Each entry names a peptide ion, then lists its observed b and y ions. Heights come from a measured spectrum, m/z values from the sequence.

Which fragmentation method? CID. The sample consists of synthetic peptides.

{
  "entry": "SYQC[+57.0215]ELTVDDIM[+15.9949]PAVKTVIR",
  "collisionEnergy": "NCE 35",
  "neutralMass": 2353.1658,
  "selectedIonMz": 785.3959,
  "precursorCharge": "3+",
  "mass": [1472.8141, 1324.5725, 1211.4885, 1096.4615, 1090.5343, 1052.5425, 1033.9923, 1030.6078, 988.5132, 984.4581, 981.4346, 933.9343, 908.4979, 883.5724, 882.3662, 843.9766, 736.9107, 715.4825, 687.3765, 668.2344, 629.8630, 616.4141, 572.3495, 539.1918, 515.8075, 488.3191, 442.2898, 393.7634, 387.2714, 379.1612, 358.2449, 308.7107, 251.1026],
  "height": [1.0, 1.0, 2.0, 4.0, 5.0, 53.0, 2.0, 6.0, 100.0, 3.0, 12.0, 2.0, 40.0, 17.0, 8.0, 46.0, 49.0, 4.0, 79.0, 12.0, 14.0, 8.0, 7.0, 7.0, 9.0, 3.0, 14.0, 2.0, 1.0, 4.0, 1.0, 2.0, 2.0],
  "ion": ["y13", "b11", "b10", "b9", "b19(2+)", "y18(2+)", "b18(2+)", "y9", "y17(2+)", "b17(2+)", "b8", "b16(2+)", "y16(2+)", "y8", "b7", "y15(2+)", "y13(2+)", "y6", "y12(2+)", "b5", "y11(2+)", "y5", "y10(2+)", "b4", "y9(2+)", "y4", "y8(2+)", "y7(2+)", "y3", "b3", "y6(2+)", "y5(2+)", "b2"]
}

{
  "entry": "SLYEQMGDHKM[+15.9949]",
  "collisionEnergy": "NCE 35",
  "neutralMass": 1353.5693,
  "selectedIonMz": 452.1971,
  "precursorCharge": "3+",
  "mass": [577.7339, 496.2022, 431.2071, 201.1234, 166.0532],
  "height": [100.0, 5.0, 2.0, 7.0, 1.0],
  "ion": ["y9(2+)", "y8(2+)", "y3", "b2", "y1"]
}

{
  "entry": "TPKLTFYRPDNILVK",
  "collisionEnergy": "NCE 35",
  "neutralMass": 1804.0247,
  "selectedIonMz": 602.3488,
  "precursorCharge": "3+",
  "mass": [852.4958, 829.9669, 803.9694, 798.4720, 780.4327, 739.9219, 723.8906, 701.4192, 688.4028, 683.3799, 667.3486, 632.8561, 610.3271, 586.3923, 559.3218, 541.3344, 504.2873, 472.3493, 440.2867, 327.2027, 246.1812],
  "height": [9.5, 42.8, 61.9, 9.5, 57.1, 100.0, 38.1, 9.5, 4.8, 71.4, 19.0, 9.5, 9.5, 19.0, 14.3, 4.8, 9.5, 4.8, 9.5, 4.8, 9.5],
  "ion": ["y14(2+)", "b14(2+)", "y13(2+)", "y7", "b13(2+)", "y12(2+)", "b12(2+)", "y6", "b6", "y11(2+)", "b11(2+)", "y10(2+)", "b10(2+)", "y5", "y9(2+)", "b5", "b8(2+)", "y4", "b4", "b3", "y2"]
}

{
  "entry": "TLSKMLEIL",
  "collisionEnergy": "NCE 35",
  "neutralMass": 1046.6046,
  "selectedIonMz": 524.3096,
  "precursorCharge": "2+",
  "mass": [916.5172, 833.4801, 803.4332, 746.4481, 674.3906, 618.3531, 561.3065, 487.3126, 473.7857, 458.7622, 430.2660, 417.2437, 402.2202, 374.2286, 337.6989, 302.1711, 245.1860, 215.6366, 215.1390],
  "height": [54.0, 98.0, 57.0, 4.0, 29.0, 1.0, 4.0, 7.0, 2.0, 100.0, 4.0, 1.0, 6.0, 16.0, 3.0, 3.0, 22.0, 4.0, 27.0],
  "ion": ["b8", "y7", "b7", "y6", "b6", "y5", "b5", "y4", "y8(2+)", "b8(2+)", "b4", "y7(2+)", "b7(2+)", "y3", "b6(2+)", "b3", "y2", "b4(2+)", "b2"]
}

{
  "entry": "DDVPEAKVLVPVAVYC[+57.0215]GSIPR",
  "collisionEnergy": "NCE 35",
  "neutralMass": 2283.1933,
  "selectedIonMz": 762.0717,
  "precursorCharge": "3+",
  "mass": [1432.8046, 1333.7362, 1262.6991, 1218.6300, 1163.6306, 1066.5779, 1055.5481, 1027.5770, 1022.5088, 1007.0217, 978.0428, 967.5095, 951.4717, 950.4797, 929.5164, 906.9637, 878.4529, 854.4254, 852.4033, 798.4376, 716.9059, 715.8948, 689.3399, 667.3718, 659.3528, 631.8531, 627.2620, 609.8186, 582.3190, 556.2249, 533.7926, 529.3093, 511.7580, 484.2584, 476.2395, 472.2878, 427.1823, 426.7053, 385.2558, 272.1717],
  "height": [1.0, 1.0, 1.0, 3.0, 2.0, 20.0, 1.0, 2.0, 5.0, 100.0, 6.0, 6.0, 11.0, 25.0, 5.0, 3.0, 4.0, 2.0, 13.0, 5.0, 10.0, 2.0, 11.0, 8.0, 3.0, 2.0, 2.0, 23.0, 2.0, 1.0, 2.0, 9.0, 2.0, 1.0, 1.0, 3.0, 1.0, 3.0, 9.0, 25.0],
  "ion": ["b14", "b13", "b12", "y11", "b11", "b10", "b20(2+)", "y19(2+)", "y9", "b19(2+)", "y18(2+)", "b9", "y8", "b18(2+)", "y17(2+)", "b17(2+)", "b16(2+)", "b8", "y7", "b15(2+)", "b14(2+)", "y13(2+)", "y6", "b13(2+)", "y12(2+)", "b12(2+)", "b6", "y11(2+)", "b11(2+)", "b5", "b10(2+)", "y5", "y9(2+)", "b9(2+)", "y8(2+)", "y4", "b4", "y7(2+)", "y3", "y2"]
}

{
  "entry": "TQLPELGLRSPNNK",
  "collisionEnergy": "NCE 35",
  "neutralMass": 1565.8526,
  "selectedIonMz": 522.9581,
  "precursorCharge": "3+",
  "mass": [733.4097, 669.3804, 612.8384, 499.7907, 343.1976, 230.1135],
  "height": [1.0, 100.0, 90.0, 5.0, 10.0, 22.0],
  "ion": ["y13(2+)", "y12(2+)", "y11(2+)", "y9(2+)", "b3", "b2"]
}

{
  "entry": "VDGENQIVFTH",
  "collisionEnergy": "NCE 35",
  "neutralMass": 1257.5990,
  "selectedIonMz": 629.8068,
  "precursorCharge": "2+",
  "mass": [1159.5378, 1103.5367, 1044.5109, 1002.4891, 987.4894, 858.4468, 855.4207, 756.3522, 744.4039, 643.2682, 616.3453, 580.2725, 522.7591, 515.2096, 503.2613, 494.2484, 429.7271, 404.1928, 401.1667, 372.7056, 308.6763, 272.1241, 257.1244, 215.1026],
  "height": [5.0, 5.0, 41.0, 8.0, 12.0, 50.0, 64.0, 36.0, 25.0, 10.0, 84.0, 24.0, 21.0, 11.0, 88.0, 9.0, 11.0, 100.0, 11.0, 6.0, 1.0, 19.0, 11.0, 7.0],
  "ion": ["y10", "b10", "y9", "b9", "y8", "y7", "b8", "b7", "y6", "b6", "y5", "y10(2+)", "y9(2+)", "b5", "y4", "y8(2+)", "y7(2+)", "y3", "b4", "y6(2+)", "y5(2+)", "b3", "y2", "b2"]
}

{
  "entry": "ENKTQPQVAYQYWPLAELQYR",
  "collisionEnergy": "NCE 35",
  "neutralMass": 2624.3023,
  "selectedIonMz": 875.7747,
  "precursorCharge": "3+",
  "mass": [1636.7754, 1629.8060, 1466.7427, 1450.6962, 1338.6841, 1287.6328, 1226.1027, 1191.6157, 1175.6207, 1159.5742, 1144.5709, 1080.5416, 1023.9996, 1013.0151, 996.5109, 989.5414, 959.4783, 925.4738, 923.9598, 900.4594, 892.4887, 867.4177, 850.9252, 826.4053, 818.8914, 815.4066, 779.4046, 733.8750, 725.8517, 708.3675, 669.8457, 644.3200, 601.2940, 588.3140, 580.2908, 579.3250, 495.2744, 466.2408, 338.1823],
  "height": [6.0, 1.0, 2.0, 5.0, 8.0, 2.0, 1.0, 2.0, 18.0, 4.0, 4.0, 6.0, 6.0, 32.0, 5.0, 100.0, 8.0, 8.0, 5.0, 1.0, 6.0, 4.0, 9.0, 2.0, 54.0, 7.0, 13.0, 5.0, 15.0, 13.0, 2.0, 5.0, 9.0, 9.0, 6.0, 9.0, 19.0, 5.0, 3.0],
  "ion": ["b13", "y12", "y11", "b12", "y10", "b11", "b20(2+)", "y19(2+)", "y9", "b10", "b19(2+)", "b18(2+)", "b17(2+)", "y16(2+)", "b9", "y8", "b16(2+)", "b8", "b15(2+)", "y14(2+)", "y7", "b14(2+)", "y13(2+)", "b7", "b13(2+)", "y12(2+)", "y6", "y11(2+)", "b12(2+)", "y5", "y10(2+)", "b11(2+)", "b5", "y9(2+)", "b10(2+)", "y4", "y8(2+)", "y3", "y2"]
}

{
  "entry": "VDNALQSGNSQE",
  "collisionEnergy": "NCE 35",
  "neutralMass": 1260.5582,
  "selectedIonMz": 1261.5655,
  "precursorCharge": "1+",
  "mass": [1114.5123, 1047.4701, 986.4537, 933.4272, 899.4218, 862.3901, 785.3788, 749.3060, 728.3574, 641.3253, 621.2474, 534.2155, 513.2667],
  "height": [100.0, 22.0, 82.0, 25.0, 47.0, 52.0, 20.0, 65.0, 26.0, 42.0, 54.0, 3.0, 2.0],
  "ion": ["b11", "y10", "b10", "y9", "b9", "y8", "b8", "y7", "b7", "b6", "y6", "y5", "b5"]
}

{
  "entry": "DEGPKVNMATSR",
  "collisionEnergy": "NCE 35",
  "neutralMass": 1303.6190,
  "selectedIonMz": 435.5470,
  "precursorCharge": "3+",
  "mass": [871.3978, 740.3574, 626.3144, 565.2762, 530.7820, 527.2460, 522.2449, 502.2713, 471.7211, 453.7449, 399.1510, 370.6823, 363.1987, 340.1632, 302.0983, 283.1418, 262.1510, 245.0768, 175.1190],
  "height": [4.9, 8.2, 3.3, 4.9, 100.0, 3.3, 32.8, 8.2, 16.4, 1.6, 3.3, 4.9, 32.8, 3.3, 3.3, 4.9, 3.3, 24.6, 1.6],
  "ion": ["b8", "b7", "b6", "y5", "y10(2+)", "b5", "b10(2+)", "y9(2+)", "b9(2+)", "y8(2+)", "b4", "b7(2+)", "y3", "y6(2+)", "b3", "y5(2+)", "y2", "b2", "y1"]
}

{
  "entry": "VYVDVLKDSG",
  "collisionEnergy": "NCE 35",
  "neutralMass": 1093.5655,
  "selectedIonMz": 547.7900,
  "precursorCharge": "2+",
  "mass": [995.5044, 932.5088, 832.4411, 817.4818, 733.3727, 689.3868, 618.3457, 576.3028, 519.2773, 510.2740, 498.2558, 477.2344, 466.7580, 416.7242, 406.1932, 362.2074, 278.0983, 263.1390, 260.1423],
  "height": [4.1, 10.2, 100.0, 7.1, 58.2, 22.4, 16.3, 23.5, 43.9, 37.7, 3.1, 15.3, 3.1, 4.1, 28.6, 15.3, 3.1, 49.0, 2.0],
  "ion": ["y9", "b8", "y8", "b7", "y7", "b6", "y6", "b5", "y5", "b9(2+)", "y9(2+)", "b4", "b8(2+)", "y8(2+)", "y4", "b3", "y3", "b2", "y5(2+)"]
}

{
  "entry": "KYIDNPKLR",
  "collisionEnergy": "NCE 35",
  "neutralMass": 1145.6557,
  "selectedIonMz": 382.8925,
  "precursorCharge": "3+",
  "mass": [742.4206, 520.2766, 513.3508, 509.7876, 428.2560, 416.2980, 371.7140, 366.1898, 314.2005, 292.1656, 288.2030, 257.1790, 175.1190],
  "height": [3.0, 3.0, 3.0, 100.0, 19.0, 2.0, 15.0, 2.0, 19.0, 1.0, 5.0, 6.0, 2.0],
  "ion": ["y6", "b4", "y4", "y8(2+)", "y7(2+)", "y3", "y6(2+)", "b6(2+)", "y5(2+)", "b2", "y2", "y4(2+)", "y1"]
}